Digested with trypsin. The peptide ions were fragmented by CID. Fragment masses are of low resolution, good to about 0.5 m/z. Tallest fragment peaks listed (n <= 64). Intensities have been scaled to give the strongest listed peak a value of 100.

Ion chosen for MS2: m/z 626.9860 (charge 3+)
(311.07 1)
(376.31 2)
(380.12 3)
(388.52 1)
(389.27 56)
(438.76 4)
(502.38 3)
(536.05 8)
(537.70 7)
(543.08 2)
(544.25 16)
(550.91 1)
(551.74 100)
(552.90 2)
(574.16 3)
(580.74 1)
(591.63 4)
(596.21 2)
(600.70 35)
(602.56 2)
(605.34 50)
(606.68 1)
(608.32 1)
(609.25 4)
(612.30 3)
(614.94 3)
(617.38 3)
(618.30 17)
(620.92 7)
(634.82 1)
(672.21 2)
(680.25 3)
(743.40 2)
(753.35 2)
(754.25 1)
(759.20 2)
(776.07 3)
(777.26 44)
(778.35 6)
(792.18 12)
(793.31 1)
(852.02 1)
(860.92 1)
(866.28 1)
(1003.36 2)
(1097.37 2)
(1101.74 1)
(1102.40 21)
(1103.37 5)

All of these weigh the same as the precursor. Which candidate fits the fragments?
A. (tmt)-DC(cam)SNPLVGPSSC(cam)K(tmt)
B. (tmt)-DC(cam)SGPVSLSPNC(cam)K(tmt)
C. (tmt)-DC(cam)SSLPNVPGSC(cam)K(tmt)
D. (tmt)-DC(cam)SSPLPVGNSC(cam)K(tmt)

The peptide is (tmt)-DC(cam)SSLPNVPGSC(cam)K(tmt) (C). Match counts for b and y ions: 2 for A, 2 for B, 11 for C and 5 for D.

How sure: near certain, 99%
Labelled peaks: y5 2+ 389.27 | y6 2+ 438.76 | y8 2+ 544.25 | b8 2+ 551.74 | b3-H2O 574.16 | y9 2+ or b9 2+ 600.70 | precursor-H2O 3+ 620.92 | b11 2+ 672.21 | y4 680.25 | y5 777.26 | y5 M+1 778.35 | b5 792.18 | b5 M+1 793.31 | b7 1003.36 | b8 1102.40 | b8 M+1 1103.37